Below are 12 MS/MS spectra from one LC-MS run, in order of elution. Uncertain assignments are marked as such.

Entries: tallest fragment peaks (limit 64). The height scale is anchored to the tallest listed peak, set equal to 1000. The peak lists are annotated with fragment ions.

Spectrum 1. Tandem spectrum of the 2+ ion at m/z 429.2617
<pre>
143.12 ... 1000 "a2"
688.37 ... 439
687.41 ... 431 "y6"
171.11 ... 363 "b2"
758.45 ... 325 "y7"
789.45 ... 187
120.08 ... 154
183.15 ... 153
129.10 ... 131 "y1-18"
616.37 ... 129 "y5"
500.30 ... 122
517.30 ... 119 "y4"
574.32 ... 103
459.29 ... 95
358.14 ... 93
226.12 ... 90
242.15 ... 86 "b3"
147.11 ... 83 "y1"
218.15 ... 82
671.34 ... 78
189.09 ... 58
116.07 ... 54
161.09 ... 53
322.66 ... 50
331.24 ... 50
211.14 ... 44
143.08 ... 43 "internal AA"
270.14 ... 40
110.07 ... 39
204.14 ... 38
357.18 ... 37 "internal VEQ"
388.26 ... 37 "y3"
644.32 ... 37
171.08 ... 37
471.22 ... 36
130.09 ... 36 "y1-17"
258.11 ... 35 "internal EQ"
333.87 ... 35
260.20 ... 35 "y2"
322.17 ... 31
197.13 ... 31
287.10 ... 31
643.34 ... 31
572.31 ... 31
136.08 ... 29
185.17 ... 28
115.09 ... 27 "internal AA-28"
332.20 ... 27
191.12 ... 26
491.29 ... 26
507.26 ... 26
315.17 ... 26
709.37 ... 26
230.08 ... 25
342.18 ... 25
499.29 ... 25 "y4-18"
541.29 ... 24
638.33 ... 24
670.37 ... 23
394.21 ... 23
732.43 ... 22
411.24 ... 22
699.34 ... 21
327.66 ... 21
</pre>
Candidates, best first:
1. VAAVEQLK [0.98]
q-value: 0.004 | Source protein: Flagellar biosynthesis protein FlhF (DEACI_0254, A0A8S0WHW0)

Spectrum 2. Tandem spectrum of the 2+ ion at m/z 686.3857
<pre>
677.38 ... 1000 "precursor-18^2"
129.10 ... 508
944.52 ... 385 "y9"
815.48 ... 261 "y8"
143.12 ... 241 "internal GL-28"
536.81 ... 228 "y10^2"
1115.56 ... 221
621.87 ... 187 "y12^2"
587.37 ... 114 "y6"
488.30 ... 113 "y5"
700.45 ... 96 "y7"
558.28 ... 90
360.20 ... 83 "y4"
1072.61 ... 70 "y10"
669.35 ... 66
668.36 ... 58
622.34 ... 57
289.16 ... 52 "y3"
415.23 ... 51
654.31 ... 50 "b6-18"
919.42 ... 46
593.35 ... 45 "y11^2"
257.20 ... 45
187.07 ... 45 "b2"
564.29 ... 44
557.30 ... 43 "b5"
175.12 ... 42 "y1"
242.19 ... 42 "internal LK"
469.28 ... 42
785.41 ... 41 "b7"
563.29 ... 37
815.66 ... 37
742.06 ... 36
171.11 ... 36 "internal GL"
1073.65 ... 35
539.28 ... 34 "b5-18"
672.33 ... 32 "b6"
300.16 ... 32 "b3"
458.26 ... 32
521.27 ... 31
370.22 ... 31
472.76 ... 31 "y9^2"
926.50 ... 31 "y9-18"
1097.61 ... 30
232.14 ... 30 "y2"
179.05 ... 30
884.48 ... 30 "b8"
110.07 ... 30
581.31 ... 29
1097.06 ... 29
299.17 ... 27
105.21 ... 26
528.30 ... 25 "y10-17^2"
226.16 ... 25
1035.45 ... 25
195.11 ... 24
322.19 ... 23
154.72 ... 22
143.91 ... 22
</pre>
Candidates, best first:
1. EGLKEDIVKAGGR [0.99]
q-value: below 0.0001 | Source protein: Hydroxylamine reductase (hcp, A0A8S0W699)

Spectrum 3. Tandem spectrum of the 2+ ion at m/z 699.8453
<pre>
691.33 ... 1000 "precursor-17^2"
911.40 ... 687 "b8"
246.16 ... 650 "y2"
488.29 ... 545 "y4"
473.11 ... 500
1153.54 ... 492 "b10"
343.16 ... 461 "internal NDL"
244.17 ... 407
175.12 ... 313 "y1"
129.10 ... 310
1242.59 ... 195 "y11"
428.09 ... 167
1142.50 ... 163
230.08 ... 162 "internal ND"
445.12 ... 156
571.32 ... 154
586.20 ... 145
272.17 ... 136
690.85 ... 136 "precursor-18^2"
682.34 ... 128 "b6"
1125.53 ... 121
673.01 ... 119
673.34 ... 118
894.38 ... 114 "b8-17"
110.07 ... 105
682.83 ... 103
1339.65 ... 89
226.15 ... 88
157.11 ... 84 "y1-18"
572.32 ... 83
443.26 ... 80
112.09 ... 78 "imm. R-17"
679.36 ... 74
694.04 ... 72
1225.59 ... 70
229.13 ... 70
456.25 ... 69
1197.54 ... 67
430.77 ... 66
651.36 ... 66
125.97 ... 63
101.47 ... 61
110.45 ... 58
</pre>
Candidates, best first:
1. RAYAYGNDLEAR [0.90]
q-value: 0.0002 | Source protein: Alcohol dehydrogenase (DEACI_1273, A0A8S0X475)

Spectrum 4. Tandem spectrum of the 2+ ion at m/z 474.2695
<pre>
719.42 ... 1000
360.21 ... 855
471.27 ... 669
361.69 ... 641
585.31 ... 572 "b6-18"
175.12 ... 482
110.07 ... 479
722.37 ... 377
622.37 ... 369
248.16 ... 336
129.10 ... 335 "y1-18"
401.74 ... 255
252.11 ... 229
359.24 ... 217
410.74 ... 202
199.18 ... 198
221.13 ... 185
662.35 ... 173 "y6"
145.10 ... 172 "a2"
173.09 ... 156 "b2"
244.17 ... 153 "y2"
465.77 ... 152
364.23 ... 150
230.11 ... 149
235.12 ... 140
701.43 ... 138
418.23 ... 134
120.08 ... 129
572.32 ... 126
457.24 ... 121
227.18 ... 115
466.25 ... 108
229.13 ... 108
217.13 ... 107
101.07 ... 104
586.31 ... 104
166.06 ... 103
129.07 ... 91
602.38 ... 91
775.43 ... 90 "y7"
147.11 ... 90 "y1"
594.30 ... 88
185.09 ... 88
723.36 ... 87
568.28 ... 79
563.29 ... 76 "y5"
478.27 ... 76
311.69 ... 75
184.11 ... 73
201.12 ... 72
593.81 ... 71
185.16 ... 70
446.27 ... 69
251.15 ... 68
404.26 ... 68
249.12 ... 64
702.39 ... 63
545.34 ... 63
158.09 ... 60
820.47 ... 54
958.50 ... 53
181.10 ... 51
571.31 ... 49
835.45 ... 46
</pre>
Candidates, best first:
1. TAIVMSTPK [0.90]
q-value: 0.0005 | Source protein: AsnC-type helix-turn-helix domain protein (DEACI_1877, A0A8S0WNC4)

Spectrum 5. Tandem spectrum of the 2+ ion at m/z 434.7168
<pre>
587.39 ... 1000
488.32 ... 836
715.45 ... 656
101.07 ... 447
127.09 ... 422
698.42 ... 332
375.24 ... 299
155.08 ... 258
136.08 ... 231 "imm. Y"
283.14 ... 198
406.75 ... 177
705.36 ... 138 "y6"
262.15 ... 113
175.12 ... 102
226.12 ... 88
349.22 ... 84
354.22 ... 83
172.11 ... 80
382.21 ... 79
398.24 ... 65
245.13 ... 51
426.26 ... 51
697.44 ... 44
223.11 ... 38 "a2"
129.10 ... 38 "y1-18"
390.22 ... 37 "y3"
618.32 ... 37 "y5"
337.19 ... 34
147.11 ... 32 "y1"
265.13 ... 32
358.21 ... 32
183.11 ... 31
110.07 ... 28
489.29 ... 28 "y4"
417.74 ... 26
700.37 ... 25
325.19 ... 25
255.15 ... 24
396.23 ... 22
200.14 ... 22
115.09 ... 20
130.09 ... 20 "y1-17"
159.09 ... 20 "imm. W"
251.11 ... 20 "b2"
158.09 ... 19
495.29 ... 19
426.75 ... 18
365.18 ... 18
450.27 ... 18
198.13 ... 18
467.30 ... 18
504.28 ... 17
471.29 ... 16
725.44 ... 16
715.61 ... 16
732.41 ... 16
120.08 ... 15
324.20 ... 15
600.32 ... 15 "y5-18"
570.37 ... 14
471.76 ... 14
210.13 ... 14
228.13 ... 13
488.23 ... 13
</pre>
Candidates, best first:
1. YSEVGWK [0.90]
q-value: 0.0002 | Source protein: Gcn5-related N-acetyltransferase (GNAT) domain protein (DEACI_1838, A0A8S0Y2U0)
Probably mixed in: GPQVLLSR/2 at m/z 435.27, with 155.08 is b2 | 175.12 is y1 | 262.15 is y2 | 283.14 is b3 | 375.24 is y3 | 382.21 is b4 | 488.32 is y4 | 587.39 is y5 | 715.45 is y6

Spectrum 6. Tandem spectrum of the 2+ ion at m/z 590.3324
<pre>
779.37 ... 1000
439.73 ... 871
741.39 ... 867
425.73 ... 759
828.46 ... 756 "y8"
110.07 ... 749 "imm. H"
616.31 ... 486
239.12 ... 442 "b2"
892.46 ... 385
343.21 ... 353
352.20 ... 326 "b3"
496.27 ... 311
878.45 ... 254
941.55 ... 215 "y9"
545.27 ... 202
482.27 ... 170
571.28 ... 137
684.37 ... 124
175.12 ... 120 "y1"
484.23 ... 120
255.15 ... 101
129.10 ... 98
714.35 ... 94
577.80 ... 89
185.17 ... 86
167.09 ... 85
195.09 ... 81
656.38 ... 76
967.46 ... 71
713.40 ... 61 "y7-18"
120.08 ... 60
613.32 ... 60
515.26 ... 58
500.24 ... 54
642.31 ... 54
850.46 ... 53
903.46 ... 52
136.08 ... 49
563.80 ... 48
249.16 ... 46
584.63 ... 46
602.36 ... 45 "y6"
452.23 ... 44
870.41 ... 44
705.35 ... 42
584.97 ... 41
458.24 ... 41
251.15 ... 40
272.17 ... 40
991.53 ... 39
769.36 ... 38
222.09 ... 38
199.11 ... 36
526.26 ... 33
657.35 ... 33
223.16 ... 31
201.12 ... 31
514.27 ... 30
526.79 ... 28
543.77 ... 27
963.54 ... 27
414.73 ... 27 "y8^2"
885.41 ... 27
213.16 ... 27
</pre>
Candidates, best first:
1. THLPEGVLTGR [0.90]
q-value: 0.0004 | Source protein: Acetyl-coenzyme A carboxylase carboxyl transferase subunit beta (accD, A0A8S0X670)
Probably mixed in: LRDEGIGHLYASDAPR/3 at m/z 590.64, with 272.17 is y2 | 343.21 is y3 | 458.24 is y4 | 514.27 is b4 | 545.27 is y5 | 616.31 is y6 | 684.37 is b6 | 741.39 is b7 | 779.37 is y7 | 878.45 is b8 | 892.46 is y8

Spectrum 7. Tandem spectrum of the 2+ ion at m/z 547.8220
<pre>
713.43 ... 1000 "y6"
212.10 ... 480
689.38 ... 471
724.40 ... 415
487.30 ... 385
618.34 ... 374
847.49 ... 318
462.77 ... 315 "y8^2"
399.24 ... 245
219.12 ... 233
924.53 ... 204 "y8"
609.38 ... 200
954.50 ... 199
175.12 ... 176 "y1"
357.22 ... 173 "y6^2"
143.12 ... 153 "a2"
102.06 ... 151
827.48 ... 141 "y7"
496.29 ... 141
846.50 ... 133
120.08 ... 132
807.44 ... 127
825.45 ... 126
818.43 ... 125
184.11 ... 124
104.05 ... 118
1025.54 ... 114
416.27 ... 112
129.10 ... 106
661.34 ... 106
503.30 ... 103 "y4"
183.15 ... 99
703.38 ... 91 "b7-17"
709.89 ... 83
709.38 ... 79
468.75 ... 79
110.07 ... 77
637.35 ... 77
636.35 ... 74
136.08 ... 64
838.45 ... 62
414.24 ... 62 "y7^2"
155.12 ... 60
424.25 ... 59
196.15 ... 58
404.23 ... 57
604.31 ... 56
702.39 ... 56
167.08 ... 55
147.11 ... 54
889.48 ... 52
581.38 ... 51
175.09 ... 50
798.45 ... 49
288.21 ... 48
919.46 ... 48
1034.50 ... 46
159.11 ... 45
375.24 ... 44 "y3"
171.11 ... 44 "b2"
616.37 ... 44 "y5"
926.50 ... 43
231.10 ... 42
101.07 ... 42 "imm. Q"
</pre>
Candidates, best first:
1. GLPNPLQVTR [0.99]
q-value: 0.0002 | Source protein: aminodeoxychorismate synthase (DEACI_1827, A0A8S0WNA5)
Probably mixed in: RIEPLDTEAMAQIR/3 at m/z 548.29, with 288.21 is y2 | 399.24 is b3 | 416.27 is y3 | 487.30 is y4 | 496.29 is b4 | 609.38 is b5 | 618.34 is y5 | 689.38 is y6 | 724.40 is b6 | 818.43 is y7 | 825.45 is b7 | 954.50 is b8 | 1025.54 is b9 | 1034.50 is y9

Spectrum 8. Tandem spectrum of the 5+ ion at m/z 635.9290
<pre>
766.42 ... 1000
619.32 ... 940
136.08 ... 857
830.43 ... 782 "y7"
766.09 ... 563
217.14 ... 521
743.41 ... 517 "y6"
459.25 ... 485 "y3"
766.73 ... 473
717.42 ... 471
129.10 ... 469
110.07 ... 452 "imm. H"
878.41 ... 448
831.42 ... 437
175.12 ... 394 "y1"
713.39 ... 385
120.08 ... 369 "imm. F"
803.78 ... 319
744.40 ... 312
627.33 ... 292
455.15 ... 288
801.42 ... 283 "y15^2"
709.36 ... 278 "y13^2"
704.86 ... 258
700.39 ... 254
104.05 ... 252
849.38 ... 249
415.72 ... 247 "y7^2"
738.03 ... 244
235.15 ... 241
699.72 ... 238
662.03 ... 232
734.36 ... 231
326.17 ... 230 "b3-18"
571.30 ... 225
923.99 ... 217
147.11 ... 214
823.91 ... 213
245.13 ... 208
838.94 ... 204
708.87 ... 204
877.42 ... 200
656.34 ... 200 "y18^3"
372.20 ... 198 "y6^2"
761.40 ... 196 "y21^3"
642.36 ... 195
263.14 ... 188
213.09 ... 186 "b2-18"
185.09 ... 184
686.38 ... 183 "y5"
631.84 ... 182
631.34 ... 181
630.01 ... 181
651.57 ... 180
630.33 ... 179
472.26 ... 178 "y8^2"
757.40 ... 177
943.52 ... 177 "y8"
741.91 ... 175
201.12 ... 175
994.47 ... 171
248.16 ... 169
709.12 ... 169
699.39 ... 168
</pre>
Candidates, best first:
1. ETILVNHSAPFIDHPSTQSGTLSGNIFHR [0.90]
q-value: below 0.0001 | Source protein: Transcriptional regulator (DEACI_1937, A0A8S0WNG9)

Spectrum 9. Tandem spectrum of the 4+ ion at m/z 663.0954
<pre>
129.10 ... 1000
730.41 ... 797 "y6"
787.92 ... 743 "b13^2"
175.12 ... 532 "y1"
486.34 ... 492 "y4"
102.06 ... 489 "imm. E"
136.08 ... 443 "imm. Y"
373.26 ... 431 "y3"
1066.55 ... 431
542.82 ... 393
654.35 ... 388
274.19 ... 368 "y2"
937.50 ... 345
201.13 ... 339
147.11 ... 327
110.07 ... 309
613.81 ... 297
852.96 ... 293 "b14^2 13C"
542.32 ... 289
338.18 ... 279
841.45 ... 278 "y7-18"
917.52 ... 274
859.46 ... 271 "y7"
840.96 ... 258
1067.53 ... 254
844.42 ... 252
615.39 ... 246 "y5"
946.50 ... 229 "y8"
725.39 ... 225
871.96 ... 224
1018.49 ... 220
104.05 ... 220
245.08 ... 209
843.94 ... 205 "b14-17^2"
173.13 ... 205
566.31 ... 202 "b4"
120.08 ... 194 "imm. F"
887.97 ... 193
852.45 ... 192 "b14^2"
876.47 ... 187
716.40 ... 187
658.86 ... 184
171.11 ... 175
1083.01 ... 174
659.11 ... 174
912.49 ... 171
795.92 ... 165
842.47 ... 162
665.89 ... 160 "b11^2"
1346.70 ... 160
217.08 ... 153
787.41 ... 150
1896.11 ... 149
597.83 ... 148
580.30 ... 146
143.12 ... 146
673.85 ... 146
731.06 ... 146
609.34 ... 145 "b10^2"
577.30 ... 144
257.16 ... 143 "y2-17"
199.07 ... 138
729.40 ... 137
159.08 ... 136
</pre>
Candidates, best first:
1. YFVRPKPESLLEDESEDELVVR [0.99]
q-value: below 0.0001 | Source protein: Glutamate synthase large subunit domain 1 stand-alone protein (DEACI_1340, A0A8S0XVY5)

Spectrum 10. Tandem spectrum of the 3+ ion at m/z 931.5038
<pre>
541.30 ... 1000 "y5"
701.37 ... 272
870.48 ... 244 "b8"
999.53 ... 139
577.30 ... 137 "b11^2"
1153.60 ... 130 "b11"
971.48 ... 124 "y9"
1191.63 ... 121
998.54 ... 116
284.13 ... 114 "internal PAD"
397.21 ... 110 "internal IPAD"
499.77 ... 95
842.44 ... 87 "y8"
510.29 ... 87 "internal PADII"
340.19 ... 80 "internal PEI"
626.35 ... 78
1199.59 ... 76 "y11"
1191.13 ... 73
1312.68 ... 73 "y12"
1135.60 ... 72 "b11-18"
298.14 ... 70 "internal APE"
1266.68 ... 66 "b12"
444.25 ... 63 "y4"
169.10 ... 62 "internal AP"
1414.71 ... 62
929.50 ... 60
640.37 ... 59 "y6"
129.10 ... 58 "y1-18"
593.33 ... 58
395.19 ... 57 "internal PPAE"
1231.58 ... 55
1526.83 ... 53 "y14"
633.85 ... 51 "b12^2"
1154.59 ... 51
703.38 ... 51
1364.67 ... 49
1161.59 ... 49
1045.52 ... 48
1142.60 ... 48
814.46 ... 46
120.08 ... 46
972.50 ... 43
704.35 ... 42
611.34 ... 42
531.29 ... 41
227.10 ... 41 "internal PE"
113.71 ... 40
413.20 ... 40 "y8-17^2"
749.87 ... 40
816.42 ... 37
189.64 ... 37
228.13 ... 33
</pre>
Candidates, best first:
1. MISKAPEIPADIITLDLEDSVPPAEK [0.90]
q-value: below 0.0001 | Source protein: Citrate lyase beta subunit-like (DEACI_2824, A0A8S0XZ75)

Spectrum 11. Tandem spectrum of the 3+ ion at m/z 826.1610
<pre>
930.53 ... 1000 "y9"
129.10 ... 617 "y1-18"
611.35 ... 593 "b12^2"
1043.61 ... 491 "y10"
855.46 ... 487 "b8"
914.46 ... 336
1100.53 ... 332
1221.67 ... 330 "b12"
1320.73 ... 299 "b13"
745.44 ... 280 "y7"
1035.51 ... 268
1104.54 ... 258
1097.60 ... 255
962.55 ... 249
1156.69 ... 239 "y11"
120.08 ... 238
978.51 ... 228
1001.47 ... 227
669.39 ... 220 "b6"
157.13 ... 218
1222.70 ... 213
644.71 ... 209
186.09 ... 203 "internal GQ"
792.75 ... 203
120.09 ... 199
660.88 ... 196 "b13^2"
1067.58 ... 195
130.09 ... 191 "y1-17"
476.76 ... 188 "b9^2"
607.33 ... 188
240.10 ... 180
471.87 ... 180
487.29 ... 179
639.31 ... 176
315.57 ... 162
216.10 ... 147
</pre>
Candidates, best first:
1. KLADQIGEPLVGVILGQGVETLVK [0.90]
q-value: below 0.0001 | Source protein: Electron transfer flavoprotein subunit alpha (DEACI_0460, A0A8S0WVS4)

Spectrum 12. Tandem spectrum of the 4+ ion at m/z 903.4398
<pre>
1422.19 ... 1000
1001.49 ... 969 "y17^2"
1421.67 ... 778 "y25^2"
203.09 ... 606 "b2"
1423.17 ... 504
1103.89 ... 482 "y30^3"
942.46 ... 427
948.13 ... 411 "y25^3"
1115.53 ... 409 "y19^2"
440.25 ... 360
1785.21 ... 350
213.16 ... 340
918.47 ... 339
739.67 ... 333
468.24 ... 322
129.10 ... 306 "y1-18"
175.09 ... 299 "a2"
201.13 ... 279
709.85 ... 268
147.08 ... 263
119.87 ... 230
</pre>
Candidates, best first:
1. MAVPAEGIPGDLTEEVGEYAYAKMEEAVRVEEK [0.60]

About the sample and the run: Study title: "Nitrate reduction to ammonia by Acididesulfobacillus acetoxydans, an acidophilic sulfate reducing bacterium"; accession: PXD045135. Species of origin: Acididesulfobacillus acetoxydans. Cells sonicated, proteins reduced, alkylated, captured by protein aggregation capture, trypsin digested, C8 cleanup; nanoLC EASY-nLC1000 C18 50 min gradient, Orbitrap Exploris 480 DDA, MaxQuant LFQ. Sample conditions: strain: DSM 29876; material: cells; medium: anoxic basal medium with glycerol and yeast extract; time: mid-exponential phase; treatment: nitrate as electron acceptor (20 mM nitrate). Enzyme: trypsin. Spectra were acquired by HCD fragmentation; the instrument was Orbitrap Exploris 480.